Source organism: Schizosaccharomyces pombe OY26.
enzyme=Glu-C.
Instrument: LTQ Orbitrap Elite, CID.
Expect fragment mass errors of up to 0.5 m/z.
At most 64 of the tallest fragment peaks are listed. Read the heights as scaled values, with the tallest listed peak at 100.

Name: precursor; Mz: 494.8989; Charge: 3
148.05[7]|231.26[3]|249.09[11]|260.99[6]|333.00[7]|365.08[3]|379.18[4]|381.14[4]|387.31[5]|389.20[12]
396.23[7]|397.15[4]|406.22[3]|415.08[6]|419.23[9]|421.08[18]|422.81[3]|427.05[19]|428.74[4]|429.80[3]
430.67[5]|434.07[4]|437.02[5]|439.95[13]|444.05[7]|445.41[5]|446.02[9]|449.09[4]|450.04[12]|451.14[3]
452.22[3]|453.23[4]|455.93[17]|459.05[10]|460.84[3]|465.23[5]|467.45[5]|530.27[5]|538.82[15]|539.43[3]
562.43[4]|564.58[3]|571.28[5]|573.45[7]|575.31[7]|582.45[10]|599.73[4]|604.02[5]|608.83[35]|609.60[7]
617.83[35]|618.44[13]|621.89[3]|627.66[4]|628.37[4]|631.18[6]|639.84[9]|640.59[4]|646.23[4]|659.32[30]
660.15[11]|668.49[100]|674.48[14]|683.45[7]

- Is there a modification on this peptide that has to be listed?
  No, none.

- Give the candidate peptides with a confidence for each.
  VSHTHTQVADSATE 99%

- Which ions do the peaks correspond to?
  b13^2 (668.49); b12^2 (617.83); b12-18^2 (608.83); b13-18^2 (659.32); b10^2 (538.82); y4-18 (389.20); y2 (249.09); b11^2 (582.45); b8^2 or b13^3 (446.02); y12-18^2 (639.84); y1 (148.05)

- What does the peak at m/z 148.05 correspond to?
  Peak m/z 148.05 -> y1: the last residue (E), charge 1+.

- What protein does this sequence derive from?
  Zinc homeostasis factor 1 (zhf1, O13918), residues 176 to 189.

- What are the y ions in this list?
  y1 and y2.

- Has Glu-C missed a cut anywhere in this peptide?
  No.